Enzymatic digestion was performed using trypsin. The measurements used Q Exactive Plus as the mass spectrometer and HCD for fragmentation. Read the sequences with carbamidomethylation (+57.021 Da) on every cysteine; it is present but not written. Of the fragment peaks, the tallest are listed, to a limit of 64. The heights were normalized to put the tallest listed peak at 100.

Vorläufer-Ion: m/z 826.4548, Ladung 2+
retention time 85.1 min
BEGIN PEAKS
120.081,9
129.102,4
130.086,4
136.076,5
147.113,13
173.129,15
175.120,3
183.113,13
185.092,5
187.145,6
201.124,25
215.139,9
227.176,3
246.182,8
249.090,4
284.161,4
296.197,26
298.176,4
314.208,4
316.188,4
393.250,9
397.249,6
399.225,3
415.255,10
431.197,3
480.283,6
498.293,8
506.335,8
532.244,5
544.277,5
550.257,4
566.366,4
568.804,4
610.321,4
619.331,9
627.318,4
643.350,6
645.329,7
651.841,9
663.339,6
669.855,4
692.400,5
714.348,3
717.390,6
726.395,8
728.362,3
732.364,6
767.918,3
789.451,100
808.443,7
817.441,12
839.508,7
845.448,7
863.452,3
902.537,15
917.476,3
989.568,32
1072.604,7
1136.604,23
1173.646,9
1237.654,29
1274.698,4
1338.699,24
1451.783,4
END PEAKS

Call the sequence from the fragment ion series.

At charge 2+, a precursor m/z of 826.4548 gives a neutral mass of 1650.895 Da.

y ions read from the C-terminal end; the starting point is water plus a proton (19.018):
y1 147.113: +128.095 = K
y2 246.182: +99.069 = V
y3 393.250: +147.068 = F
y4 506.335: +113.085 = L/I
y(n) 692.400: +186.065 = a gap that may be W, or A + D, or E + G (this step gives no order)
y(n) 789.451: +97.051 = P
y(n) 902.537: +113.086 = L/I
y(n) 989.568: +87.031 = S
y(n) 1136.604: +147.036 = M(+15.99)
y(n) 1237.654: +101.050 = T
y(n) 1338.699: +101.045 = T
y(n) 1451.783: +113.084 = L/I
Step from the final y ion to the whole peptide (MH+): 200.12 = a gap that may be L/I + S, or T + V (this step gives no order)

b ions in order from the N-terminus, measured from a proton (1.007):
b2 201.124: +200.117 = a gap that may be L/I + S, or T + V (this step gives no order)
b3 314.208: +113.084 = L/I
b4 415.255: +101.047 = T
b6 663.339: +248.084 = a gap that may be M(+15.99) + T (this step gives no order)
b8 863.452: +200.113 = a gap that may be L/I + S, or T + V (this step gives no order)

Reading, N- to C-terminus: <gap 200.117>LTTM[Oxidation]SLP<gap 186.065>LFVK (unresolved stretches are given as masses). Mass does not tell L from I, so L stands for either.

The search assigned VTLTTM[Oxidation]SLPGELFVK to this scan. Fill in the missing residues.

200.117 = VT (calculated 200.116)
186.065 = GE (calculated 186.064)
Its calculated mass is 1650.890 Da, and the precursor gives 1650.895.

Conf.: very strong, 99%
Peak identities:
immonium F	120.081
y1-H2O	129.102
y1-NH3	130.086
y1	147.113
a2	173.129
b2-H2O	183.113
TL-CO internal	187.145
b2	201.124
TL internal	215.139
y2	246.182
TM[Oxidation] internal	249.090
b3-H2O	296.197
SLP internal	298.176
b3	314.208
TLT internal	316.188
y3	393.250
b4-H2O	397.249
b4	415.255
b5-H2O	498.293
y4	506.335
PGELF internal	544.277
y10²⁺	568.804
y11-H2O²⁺	610.321
y11²⁺	619.331
PGELFV internal	643.350
b6-H2O	645.329
b6	663.339
y12²⁺	669.855
y6	692.400
y13-H2O²⁺	717.390
y13²⁺	726.395
b7-H2O	732.364
y14-H2O²⁺	767.918
y7	789.451
p-H2O²⁺	817.441
b8-H2O	845.448
b8	863.452
y8	902.537
y9	989.568
y10-CH4SO	1072.604
y10	1136.604
y11-CH4SO	1173.646
y11	1237.654
y12-CH4SO	1274.698
y12	1338.699
y13	1451.783